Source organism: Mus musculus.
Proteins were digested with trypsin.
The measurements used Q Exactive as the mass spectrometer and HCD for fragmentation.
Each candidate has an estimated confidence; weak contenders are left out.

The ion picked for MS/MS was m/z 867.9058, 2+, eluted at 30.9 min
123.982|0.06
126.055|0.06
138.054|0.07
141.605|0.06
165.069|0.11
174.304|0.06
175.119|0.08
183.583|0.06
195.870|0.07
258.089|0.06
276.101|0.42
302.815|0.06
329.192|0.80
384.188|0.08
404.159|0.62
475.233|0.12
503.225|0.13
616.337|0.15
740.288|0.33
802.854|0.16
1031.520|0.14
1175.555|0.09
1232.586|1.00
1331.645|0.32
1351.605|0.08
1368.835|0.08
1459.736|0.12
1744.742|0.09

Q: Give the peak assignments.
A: 175.119 (y1), 329.192 (y3), 616.337 (y6), 1031.520 (y10), 1175.555 (y12), 1232.586 (y13), 1331.645 (y14), 1459.736 (y15), 276.101 (b2), 404.159 (b3), 503.225 (b4), 258.089 (b2-H2O), 475.233 (a4)

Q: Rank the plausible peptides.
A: M[Oxidation]QQVGGSGQTESSLPGR, near certain

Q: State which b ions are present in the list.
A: b2, b3 and b4.

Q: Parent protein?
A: C-Jun-amino-terminal kinase-interacting protein 3 (Mapk8ip3, Q9ESN9), residues 184 to 200.

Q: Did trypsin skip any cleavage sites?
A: No missed sites.